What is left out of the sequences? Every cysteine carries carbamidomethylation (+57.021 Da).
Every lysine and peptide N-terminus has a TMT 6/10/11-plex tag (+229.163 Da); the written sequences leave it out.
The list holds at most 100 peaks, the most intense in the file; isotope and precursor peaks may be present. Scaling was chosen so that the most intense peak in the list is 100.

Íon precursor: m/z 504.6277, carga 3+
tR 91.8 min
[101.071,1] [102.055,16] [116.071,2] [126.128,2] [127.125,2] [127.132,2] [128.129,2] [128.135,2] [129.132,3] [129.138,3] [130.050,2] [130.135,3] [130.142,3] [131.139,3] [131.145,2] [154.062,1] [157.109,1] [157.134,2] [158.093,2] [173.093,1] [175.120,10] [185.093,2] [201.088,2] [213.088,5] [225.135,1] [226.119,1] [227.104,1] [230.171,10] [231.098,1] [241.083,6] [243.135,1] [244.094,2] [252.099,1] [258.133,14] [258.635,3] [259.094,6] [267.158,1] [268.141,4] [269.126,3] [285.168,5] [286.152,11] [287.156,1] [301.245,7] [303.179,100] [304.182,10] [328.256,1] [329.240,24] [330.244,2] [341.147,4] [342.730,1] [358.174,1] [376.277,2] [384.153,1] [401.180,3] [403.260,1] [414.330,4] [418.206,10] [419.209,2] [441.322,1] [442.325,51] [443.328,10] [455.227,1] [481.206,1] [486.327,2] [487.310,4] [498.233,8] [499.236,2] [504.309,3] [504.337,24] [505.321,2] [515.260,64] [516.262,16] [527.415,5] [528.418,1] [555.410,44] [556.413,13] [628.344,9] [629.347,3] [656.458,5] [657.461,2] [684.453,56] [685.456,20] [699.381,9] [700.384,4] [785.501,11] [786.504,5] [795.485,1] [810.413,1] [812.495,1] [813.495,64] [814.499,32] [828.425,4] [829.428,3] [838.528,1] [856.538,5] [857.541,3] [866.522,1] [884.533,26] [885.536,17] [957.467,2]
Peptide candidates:
#1 VLIEEALPDQR (confident)
Mods: only the fixed ones
Theoretical neutral mass: 1510.8558 Da
Mass error: +3.6 ppm
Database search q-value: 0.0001
From protein: Ribosomal protein uS12 methylthiotransferase RimO (rimO, Q24W37)
Species: Desulfitobacterium hafniense
Peak identities: 101.071 imm(Q) | 102.055 imm(E) | 126.128 tag reporter | 127.125 tag reporter | 127.132 tag reporter | 128.129 tag reporter | 128.135 tag reporter | 129.132 tag reporter | 129.138 tag reporter | 130.135 tag reporter | 130.142 tag reporter | 131.139 tag reporter | 131.145 tag reporter | 157.109 y1-18 | 158.093 y1-17 | 173.093 int. EA-28 | 175.120 y1 | 185.093 int. PD-28 | 201.088 int. EA | 213.088 int. PD | 230.171 whole tag | 231.098 int. EE-28 | 241.083 int. EE-18 | 243.135 int. IE | 244.094 int. DQ | 258.133 y4^2 | 258.635 y4^2+i | 259.094 int. EE | 285.168 y2-18 | 286.152 y2-17 | 287.156 y2-17+i | 301.245 a1 | 303.179 y2 | 304.182 y2+i | 329.240 b1 | 330.244 b1+i | 341.147 int. PDQ | 401.180 y3-17 | 414.330 a2 | 418.206 y3 | 419.209 y3+i | 442.325 b2 | 443.328 b2+i | 498.233 y4-17 | 499.236 y4-17+i | 515.260 y4 | 516.262 y4+i | 527.415 a3 | 528.418 a3+i | 555.410 b3 | 556.413 b3+i | 628.344 y5 | 629.347 y5+i | 656.458 a4 | 657.461 a4+i | 684.453 b4 | 685.456 b4+i | 699.381 y6 | 700.384 y6+i | 785.501 a5 | 786.504 a5+i | 795.485 b5-18 | 810.413 y7-18 | 813.495 b5 | 814.499 b5+i | 828.425 y7 | 829.428 y7+i | 856.538 a6 | 857.541 a6+i | 866.522 b6-18 | 884.533 b6 | 885.536 b6+i | 957.467 y8

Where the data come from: Sample origin: Desulfitobacterium hafniense DCB-2. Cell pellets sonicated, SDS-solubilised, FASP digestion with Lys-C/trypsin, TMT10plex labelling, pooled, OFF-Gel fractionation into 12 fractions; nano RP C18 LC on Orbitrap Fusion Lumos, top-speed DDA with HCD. Experimental condition: strain: DCB-2; material: cells; extract: OFF-Gel peptide fraction; fraction: 01. Protease: trypsin. Instrument = Orbitrap Fusion Lumos; fragmentation = HCD.